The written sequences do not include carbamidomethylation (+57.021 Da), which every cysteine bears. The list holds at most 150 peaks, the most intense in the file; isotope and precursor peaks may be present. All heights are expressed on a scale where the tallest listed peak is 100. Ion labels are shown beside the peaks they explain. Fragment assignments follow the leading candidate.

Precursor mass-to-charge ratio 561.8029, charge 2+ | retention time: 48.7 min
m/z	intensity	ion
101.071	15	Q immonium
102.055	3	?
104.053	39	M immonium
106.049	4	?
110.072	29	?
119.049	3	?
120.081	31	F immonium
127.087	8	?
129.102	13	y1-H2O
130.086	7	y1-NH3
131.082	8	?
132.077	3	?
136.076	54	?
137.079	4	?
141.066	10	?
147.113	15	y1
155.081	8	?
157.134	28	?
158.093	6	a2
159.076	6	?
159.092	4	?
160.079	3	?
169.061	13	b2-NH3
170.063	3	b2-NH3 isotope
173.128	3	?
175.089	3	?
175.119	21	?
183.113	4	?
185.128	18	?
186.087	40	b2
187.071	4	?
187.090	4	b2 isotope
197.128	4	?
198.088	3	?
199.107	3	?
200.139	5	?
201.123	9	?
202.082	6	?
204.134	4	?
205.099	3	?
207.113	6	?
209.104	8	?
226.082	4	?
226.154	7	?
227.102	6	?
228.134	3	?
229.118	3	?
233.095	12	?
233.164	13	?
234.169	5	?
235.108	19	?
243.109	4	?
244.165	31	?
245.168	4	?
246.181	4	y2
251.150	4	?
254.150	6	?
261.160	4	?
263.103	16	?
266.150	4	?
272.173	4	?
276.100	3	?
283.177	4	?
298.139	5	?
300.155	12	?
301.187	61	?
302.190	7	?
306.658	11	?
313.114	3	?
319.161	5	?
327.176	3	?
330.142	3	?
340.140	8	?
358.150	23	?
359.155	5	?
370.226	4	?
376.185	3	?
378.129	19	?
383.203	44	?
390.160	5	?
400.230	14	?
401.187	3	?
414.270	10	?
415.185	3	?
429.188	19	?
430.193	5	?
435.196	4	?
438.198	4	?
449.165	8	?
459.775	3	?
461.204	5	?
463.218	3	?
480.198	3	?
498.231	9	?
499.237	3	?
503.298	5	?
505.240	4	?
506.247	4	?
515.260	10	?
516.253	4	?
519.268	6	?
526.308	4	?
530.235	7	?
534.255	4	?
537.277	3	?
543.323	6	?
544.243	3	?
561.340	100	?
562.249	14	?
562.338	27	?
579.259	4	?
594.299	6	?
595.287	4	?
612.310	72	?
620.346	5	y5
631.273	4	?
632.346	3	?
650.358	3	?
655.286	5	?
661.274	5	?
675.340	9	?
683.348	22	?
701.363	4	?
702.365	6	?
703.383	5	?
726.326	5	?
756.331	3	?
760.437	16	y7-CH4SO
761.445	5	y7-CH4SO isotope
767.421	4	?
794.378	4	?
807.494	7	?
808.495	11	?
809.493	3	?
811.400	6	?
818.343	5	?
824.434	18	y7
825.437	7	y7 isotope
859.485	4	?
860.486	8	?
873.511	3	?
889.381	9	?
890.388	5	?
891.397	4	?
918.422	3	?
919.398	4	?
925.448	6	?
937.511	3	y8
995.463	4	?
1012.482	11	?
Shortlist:
1. ANIGFM[Oxidation]QVVK, confident
Mods: oxidation on M6
Precursor error: +0.8 ppm
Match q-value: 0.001
Order not fixed by the main ion series: A1-N2, G4-F5, M6-V8

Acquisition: Digest: trypsin. Instrument: Q Exactive HF, HCD.